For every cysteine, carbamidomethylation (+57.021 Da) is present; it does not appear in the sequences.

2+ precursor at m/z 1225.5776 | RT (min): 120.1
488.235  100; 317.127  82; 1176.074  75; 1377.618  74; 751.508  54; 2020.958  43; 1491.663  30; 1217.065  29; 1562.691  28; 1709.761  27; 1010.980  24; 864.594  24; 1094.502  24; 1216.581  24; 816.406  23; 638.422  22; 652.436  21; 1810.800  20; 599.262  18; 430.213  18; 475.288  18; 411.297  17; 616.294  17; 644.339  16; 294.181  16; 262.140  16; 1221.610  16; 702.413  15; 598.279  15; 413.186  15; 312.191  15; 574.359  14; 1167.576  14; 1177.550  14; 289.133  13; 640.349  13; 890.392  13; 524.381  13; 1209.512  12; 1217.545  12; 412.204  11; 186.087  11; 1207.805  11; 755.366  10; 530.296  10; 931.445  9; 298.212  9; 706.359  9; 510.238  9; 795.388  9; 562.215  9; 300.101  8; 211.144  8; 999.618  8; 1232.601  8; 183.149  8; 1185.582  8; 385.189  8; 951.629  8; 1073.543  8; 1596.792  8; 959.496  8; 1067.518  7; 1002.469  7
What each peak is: 183.149 = int LP-CO | 186.087 = b2 | 211.144 = int LP | 262.140 = y2 | 289.133 = a3 | 294.181 = int PLT-H2O | 300.101 = b3-NH3 | 312.191 = int PLT | 317.127 = b3 | 412.204 = b4-H2O | 413.186 = b4-NH3 | 430.213 = b4 | 488.235 = y4 | 510.238 = b5-NH3 | 530.296 = int PLTFA | 562.215 = int PADYD | 598.279 = y5-H2O | 599.262 = y5-NH3 | 616.294 = y5 | 640.349 = b6 | 644.339 = int PLTFAN | 816.406 = y7 | 931.445 = y8 | 959.496 = b9 | 1002.469 = y18-NH3^2 | 1010.980 = y18^2 | 1067.518 = y19^2 | 1073.543 = b10 | 1094.502 = y9 | 1209.512 = y10 | 1216.581 = parent-H2O^2 | 1217.065 = parent-NH3^2 | 1377.618 = y12 | 1491.663 = y13 | 1562.691 = y14 | 1709.761 = y15 | 1810.800 = y16 | 2020.958 = y18
Shortlist:
1. QGMLPLTFANPADYDSIQPEDK: very high
Molecular formula: C108H164N26O37S | Calculated monoisotopic mass: 2449.1471 Da | Mass error: -2.6 ppm | Intensity explained: 65% | Cleavages seen: 15 of 21 | From protein: aconitate hydratase (NEMVEDRAFT_v1g179073, A7RKR4) | Species: Nematostella vectensis | Order taken from the database: Q1-G2, P5-L6, P11-A12, S16-I17, P19-E20, D21-K22

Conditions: The origin of the sample is Nematostella vectensis. The digesting enzyme was trypsin. The measurements used Q Exactive as the mass spectrometer and HCD for fragmentation.